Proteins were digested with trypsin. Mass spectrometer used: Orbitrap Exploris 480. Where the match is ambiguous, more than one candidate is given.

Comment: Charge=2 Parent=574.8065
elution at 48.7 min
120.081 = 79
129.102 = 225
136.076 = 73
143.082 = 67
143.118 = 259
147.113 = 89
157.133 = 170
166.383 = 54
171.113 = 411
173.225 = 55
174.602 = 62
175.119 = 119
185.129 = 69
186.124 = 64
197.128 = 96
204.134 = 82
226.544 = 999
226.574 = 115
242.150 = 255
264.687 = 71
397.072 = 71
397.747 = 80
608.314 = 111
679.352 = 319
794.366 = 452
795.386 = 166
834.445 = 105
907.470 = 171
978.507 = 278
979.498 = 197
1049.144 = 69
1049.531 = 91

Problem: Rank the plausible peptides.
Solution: VAALDANAFTR (confidence 0.99)

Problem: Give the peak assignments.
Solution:
120.081 → imm F
143.082 → internal AA
143.118 → a2
157.133 → internal AL-CO
171.113 → b2
175.119 → y1
185.129 → internal AL
242.150 → b3
608.314 → y5
679.352 → y6
907.470 → y8
978.507 → y9
1049.531 → y10

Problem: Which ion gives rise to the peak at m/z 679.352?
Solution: m/z 679.352 is identified as y6, representing the last 6 residues (ANAFTR), charge 1+.

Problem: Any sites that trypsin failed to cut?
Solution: None.

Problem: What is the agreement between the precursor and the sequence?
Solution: Theoretical m/z = 574.8066, thus error = -0.1 ppm.